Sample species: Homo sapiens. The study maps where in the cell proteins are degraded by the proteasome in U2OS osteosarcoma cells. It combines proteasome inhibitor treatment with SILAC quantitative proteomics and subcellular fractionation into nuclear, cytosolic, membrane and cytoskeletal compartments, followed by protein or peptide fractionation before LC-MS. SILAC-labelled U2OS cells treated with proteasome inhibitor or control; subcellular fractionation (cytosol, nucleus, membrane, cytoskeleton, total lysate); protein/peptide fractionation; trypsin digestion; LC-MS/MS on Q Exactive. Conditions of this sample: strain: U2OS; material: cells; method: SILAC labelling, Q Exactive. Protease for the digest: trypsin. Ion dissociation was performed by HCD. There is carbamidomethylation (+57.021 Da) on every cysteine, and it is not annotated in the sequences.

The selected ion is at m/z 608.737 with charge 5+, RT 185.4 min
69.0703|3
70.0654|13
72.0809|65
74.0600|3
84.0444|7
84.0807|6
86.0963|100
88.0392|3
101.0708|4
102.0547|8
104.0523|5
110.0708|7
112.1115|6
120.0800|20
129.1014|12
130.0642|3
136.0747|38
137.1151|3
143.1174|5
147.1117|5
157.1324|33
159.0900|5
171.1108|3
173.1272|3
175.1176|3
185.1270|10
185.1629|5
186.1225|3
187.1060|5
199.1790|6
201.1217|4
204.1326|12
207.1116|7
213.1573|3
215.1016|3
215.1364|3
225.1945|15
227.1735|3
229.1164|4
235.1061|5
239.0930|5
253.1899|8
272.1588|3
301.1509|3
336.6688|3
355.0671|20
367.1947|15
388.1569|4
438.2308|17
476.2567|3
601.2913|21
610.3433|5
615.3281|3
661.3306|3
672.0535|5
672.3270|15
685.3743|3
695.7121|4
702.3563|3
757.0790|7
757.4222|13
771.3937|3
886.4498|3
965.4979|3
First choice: AISYHLVQKPFSLTKDVLLDVAYAYGK
Chance of being right: 90%
Matched intensity: 79%
Bond coverage: 9 of 26
From protein: FAST kinase domain-containing protein 4 (TBRG4, Q969Z0)
Residues: 278-304
Taxon: Homo sapiens
Neutral mass: 3038.649 Da
Order not fixed by the main ion series: A1-I2, Y4-D20
Peaks accounted for: 70.07 immonium P; 72.08 immonium V; 74.06 y1++; 84.04 immonium Q-NH3; 84.08 immonium K-NH3; 86.10 immonium L/I; 88.04 immonium D; 101.07 immonium Q; 110.07 immonium H; 120.08 immonium F; 129.10 y1-H2O; 136.07 immonium Y; 143.12 internal-VA-CO; 147.11 y1; 157.13 a2; 171.11 internal-VA; 173.13 internal-IS-CO; 185.13 b2; 185.16 internal-LV-CO; 186.12 y2-H2O; 187.11 y2-NH3; 199.18 internal-LL-CO; 201.12 internal-IS; 204.13 y2; 207.11 internal-FS-CO; 213.16 internal-LV; 215.10 internal-DV; 215.14 internal-LT; 227.17 internal-LL; 229.12 internal-LD; 235.11 internal-FS; 272.16 b3; 301.15 y5++; 336.67 y6++; 367.19 y3; 388.16 internal-SYH; 438.23 y4; 601.29 y5; 672.33 y6; 757.08 b20+++; 771.39 y7